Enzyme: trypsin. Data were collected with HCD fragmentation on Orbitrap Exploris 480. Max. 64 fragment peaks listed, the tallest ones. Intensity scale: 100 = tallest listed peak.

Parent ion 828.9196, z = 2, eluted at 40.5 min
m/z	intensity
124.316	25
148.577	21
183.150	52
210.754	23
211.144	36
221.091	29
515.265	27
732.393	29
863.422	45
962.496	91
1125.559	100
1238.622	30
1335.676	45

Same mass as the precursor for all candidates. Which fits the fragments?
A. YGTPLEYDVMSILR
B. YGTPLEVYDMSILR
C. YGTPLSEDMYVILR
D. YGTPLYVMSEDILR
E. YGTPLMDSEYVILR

D. A count of matched b and y ions gives 4 for A, 4 for B, 4 for C, 7 for D and 4 for E.

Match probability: 99%
Fragment ions:
* 183.150 = int PL-CO
* 211.144 = int PL
* 221.091 = b2
* 732.393 = y6
* 863.422 = y7
* 962.496 = y8
* 1125.559 = y9
* 1238.622 = y10
* 1335.676 = y11